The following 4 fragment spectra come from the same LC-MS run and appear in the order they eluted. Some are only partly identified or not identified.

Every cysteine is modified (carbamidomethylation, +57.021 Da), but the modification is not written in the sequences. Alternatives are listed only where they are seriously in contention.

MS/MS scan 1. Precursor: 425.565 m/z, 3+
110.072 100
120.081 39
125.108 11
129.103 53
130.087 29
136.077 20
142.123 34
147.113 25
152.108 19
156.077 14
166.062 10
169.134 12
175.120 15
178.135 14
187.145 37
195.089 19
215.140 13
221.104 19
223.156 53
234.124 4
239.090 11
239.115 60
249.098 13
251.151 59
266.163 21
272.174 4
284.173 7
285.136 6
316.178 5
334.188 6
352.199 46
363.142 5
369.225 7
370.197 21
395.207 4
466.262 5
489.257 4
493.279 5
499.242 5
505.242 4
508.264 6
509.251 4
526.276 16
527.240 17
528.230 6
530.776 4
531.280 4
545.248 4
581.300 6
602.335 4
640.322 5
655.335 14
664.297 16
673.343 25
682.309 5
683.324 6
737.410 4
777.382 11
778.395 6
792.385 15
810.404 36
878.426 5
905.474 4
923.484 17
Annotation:
| m/z | ion |
|---|---|
| 147.113 | y1 +K |
| 284.173 | y2 +H |
| 526.276 | y4 +NQ |
| 673.343 | y5 +F |
| 810.404 | y6 +H |
| 923.484 | y7 +I |
| 530.776 | y8^2 +H |
| 581.300 | y9^2 +T |
| 215.140 | b2 +LT |
| 352.199 | b3 +H |
| 129.103 | y1-H2O |
| 130.087 | y1-NH3 |
| 266.163 | y2-H2O |
| 395.207 | y3-NH3 |
| 508.264 | y4-H2O |
| 509.251 | y4-NH3 |
| 334.188 | b3-H2O |
| 187.145 | a2 |
| 489.257 | THIH internal |
| 527.240 | HFNQ internal |
| 110.072 | immonium H |
| 120.081 | immonium F |
| 531.280 | y8^2 iso1 |
Top candidate: LTHIHFNQHK (confidence 0.99)
Formula: C58H87N19O14
Calculated mass: 1273.6680 Da
Protein's organism: Homo sapiens

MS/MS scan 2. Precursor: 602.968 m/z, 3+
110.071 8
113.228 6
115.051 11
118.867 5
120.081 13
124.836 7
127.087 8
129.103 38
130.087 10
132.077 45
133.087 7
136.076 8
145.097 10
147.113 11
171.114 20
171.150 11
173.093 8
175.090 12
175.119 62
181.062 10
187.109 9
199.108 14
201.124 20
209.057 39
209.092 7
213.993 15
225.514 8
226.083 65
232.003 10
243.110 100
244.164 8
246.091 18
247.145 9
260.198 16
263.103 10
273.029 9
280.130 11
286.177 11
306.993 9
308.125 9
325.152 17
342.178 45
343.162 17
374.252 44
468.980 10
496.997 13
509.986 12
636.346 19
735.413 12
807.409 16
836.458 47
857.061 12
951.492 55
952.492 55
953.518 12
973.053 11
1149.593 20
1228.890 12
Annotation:
| m/z | ion |
|---|---|
| 175.119 | y1 +R |
| 374.252 | y3 +AK |
| 636.346 | y5 +FD |
| 735.413 | y6 +V |
| 836.458 | y7 +T |
| 243.110 | b2 +NQ |
| 342.178 | b3 +V |
| 226.083 | b2-NH3 |
| 325.152 | b3-NH3 |
| 120.081 | immonium F |
Top candidate: NQVAMNPTNTVFDAKR isolated at M+1 (confidence 0.80)

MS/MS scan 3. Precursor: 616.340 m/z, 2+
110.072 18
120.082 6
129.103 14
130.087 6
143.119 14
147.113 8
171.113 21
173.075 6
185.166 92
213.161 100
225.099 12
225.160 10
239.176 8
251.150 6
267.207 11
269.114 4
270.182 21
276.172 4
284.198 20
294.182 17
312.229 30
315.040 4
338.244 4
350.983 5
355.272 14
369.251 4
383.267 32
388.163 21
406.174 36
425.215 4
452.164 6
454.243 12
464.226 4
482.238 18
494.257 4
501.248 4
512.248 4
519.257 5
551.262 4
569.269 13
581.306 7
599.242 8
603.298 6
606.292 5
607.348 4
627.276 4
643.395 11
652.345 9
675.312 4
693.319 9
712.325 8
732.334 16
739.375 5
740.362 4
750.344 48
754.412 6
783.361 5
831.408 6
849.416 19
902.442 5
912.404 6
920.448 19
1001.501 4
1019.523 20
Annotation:
| m/z | ion |
|---|---|
| 269.114 | y2 +SY |
| 406.174 | y3 +H |
| 519.257 | y4 +L |
| 606.292 | y5 +S |
| 693.319 | y6 +S |
| 750.344 | y7 +G |
| 849.416 | y8 +V |
| 425.215 | y8^2 |
| 920.448 | y9 +A |
| 1019.523 | y10 +V |
| 213.161 | b2 +LV |
| 312.229 | b3 +V |
| 383.267 | b4 +A |
| 388.163 | y3-H2O |
| 501.248 | y4-H2O |
| 675.312 | y6-H2O |
| 732.334 | y7-H2O |
| 831.408 | y8-H2O |
| 902.442 | y9-H2O |
| 1001.501 | y10-H2O |
| 185.166 | a2 |
| 355.272 | a4 |
| 143.119 | VA-CO internal |
| 171.113 | VA internal |
| 225.099 | HS internal |
| 251.150 | LH internal |
| 270.182 | VVA internal |
| 369.251 | VVAV internal |
| 110.072 | immonium H |
Top candidate: LVVAVGSSLHSY (confidence 0.99)
Formula: C56H90N14O17
Calculated mass: 1230.6608 Da
Protein's organism: Homo sapiens

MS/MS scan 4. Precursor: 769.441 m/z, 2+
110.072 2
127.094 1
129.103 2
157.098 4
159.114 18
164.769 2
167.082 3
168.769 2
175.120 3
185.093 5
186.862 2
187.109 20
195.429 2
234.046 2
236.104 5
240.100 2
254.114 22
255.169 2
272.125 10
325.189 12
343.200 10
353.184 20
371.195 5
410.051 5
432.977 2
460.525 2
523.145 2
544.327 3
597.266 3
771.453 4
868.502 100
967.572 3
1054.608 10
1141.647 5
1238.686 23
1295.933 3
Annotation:
| m/z | ion |
|---|---|
| 175.120 | y1 +R |
| 544.327 | y4 +QQI |
| 771.453 | y6 +NI |
| 868.502 | y7 +P |
| 967.572 | y8 +V |
| 1054.608 | y9 +S |
| 1141.647 | y10 +S |
| 1238.686 | y11 +P |
| 187.109 | b2 +SV |
| 159.114 | a2 |
| 157.098 | PS-CO internal |
| 167.082 | PS-H2O internal |
| 185.093 | PS internal |
| 254.114 | PSS-H2O internal |
| 272.125 | PSS internal |
| 325.189 | PNI internal |
| 371.195 | PSSV internal |
Top candidate: SVIPSSVPNIQQIR (confidence 0.99)
Formula: C67H116N20O21
Calculated mass: 1536.8624 Da
Protein's organism: Homo sapiens

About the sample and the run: The sample is from Homo sapiens. Peptides were fragmented with HCD.